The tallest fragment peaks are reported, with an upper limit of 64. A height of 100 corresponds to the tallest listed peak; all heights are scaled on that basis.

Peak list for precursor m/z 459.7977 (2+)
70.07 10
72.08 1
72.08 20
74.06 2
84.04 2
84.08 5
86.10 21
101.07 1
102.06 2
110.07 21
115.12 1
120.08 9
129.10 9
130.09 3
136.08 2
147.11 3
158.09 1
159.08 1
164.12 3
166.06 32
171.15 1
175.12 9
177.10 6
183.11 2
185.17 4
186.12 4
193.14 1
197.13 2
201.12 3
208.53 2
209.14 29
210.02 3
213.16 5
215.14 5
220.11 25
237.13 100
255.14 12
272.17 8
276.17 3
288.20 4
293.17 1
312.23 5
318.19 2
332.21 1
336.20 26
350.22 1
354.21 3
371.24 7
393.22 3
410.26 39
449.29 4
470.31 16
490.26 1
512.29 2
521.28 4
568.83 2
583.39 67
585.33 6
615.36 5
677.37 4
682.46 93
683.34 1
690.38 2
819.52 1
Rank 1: VHVLVVPR
Assignment confidence: 99%
Calculated monoisotopic mass: 917.5811 Da; Error: -0.2 ppm; Share of listed intensity explained: 75%; Cleavages seen: 7 of 7; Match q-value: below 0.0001; From protein: Protein kinase C inhibitor (RAM_34000, A0A9R0P2V7); Organism: Amycolatopsis mediterranei; Measured neutral mass: 917.581 Da; Order not shown by the fragments: none
Peak assignments: 70.07 [Imm-P], 72.08 [Imm-V], 86.10 [Imm-L/I], 110.07 [Imm-H], 158.09 [y1-NH3], 175.12 [y1], 185.17 [int VL-CO], 197.13 [int VP], 209.14 [a2], 213.16 [int VL], 237.13 [b2], 255.14 [y2-NH3], 272.17 [y2], 312.23 [int VLV], 318.19 [b3-H2O], 336.20 [b3], 350.22 [int HVL], 354.21 [y3-NH3], 371.24 [y3], 410.26 [y7²⁺], 449.29 [b4], 470.31 [y4], 583.39 [y5], 682.46 [y6], 819.52 [y7]

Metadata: The sample is from Amycolatopsis mediterranei S699. The sample: material: cells. Cleaved with trypsin. Acquisition instrument: Q Exactive.